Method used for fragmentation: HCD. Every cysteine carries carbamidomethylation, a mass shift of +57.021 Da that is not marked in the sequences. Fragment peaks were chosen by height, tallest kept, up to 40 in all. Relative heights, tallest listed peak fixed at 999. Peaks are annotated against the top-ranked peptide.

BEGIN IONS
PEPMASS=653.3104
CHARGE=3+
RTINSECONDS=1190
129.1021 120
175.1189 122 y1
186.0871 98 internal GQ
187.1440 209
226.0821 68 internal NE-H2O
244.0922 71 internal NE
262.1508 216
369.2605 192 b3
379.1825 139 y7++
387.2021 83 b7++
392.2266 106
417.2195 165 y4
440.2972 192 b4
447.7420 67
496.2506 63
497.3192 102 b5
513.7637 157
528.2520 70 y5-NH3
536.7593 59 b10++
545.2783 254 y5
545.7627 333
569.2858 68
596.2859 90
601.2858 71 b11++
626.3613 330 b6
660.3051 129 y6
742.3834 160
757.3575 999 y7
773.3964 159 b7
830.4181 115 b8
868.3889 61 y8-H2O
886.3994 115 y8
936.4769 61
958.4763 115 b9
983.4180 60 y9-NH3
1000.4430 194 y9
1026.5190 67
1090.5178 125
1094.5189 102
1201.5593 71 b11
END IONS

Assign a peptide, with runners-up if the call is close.
RLVAGEM[Oxidation]GQNEPDQGGQR (prob. 0.99)

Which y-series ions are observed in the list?
y1, y4, y5, y6, y7, y8 and y9.

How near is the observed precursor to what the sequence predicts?
The computed m/z is 653.3097; the error is therefore +1.1 ppm.

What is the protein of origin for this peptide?
3-hydroxyacyl-CoA dehydrogenase type-2 (HSD17B10, Q99714), residues 130 to 147.